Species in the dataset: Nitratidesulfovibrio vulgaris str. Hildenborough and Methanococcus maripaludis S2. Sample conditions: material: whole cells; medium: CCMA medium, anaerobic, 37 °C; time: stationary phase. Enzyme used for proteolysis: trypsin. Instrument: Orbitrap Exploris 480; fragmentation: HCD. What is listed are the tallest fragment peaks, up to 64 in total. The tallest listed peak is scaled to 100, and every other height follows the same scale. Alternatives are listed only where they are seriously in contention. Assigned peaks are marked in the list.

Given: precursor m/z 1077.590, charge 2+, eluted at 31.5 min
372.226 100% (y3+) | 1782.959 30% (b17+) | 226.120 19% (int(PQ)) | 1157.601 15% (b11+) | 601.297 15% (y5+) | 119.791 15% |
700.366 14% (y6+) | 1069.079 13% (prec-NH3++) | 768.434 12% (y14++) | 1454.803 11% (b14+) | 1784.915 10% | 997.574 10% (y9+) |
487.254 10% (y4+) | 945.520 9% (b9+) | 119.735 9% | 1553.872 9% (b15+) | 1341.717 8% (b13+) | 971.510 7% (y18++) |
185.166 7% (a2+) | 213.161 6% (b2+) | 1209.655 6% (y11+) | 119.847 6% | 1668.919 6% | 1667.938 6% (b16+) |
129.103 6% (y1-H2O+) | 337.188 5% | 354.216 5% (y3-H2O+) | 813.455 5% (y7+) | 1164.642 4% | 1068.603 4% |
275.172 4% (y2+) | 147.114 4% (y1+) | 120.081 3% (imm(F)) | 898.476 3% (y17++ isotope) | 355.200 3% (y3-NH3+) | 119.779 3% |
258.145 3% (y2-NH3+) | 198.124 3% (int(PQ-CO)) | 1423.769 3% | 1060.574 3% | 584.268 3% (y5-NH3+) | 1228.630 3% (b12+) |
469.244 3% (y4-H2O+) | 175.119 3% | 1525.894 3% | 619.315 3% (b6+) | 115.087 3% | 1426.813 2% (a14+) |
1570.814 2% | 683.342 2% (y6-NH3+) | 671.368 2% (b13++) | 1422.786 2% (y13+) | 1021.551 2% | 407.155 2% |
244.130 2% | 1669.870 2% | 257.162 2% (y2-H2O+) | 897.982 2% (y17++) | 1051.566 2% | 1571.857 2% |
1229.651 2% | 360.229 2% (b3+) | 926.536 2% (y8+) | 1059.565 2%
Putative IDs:
  LVFSGDLGRPDALIVNDPQK - 99%
Modified residues: none
Molecular formula: C96H156N26O30
Calculated monoisotopic mass: 2153.1481 Da
Backbone bonds with an ion: 14 of 19
Protein match: Metallo-beta-lactamase family protein (DVU_1530, Q72BV4)
Neutral mass: 2153.165 Da
Stretches of unproven order: L1-V2, S4-D6, G8-R9, P10-D11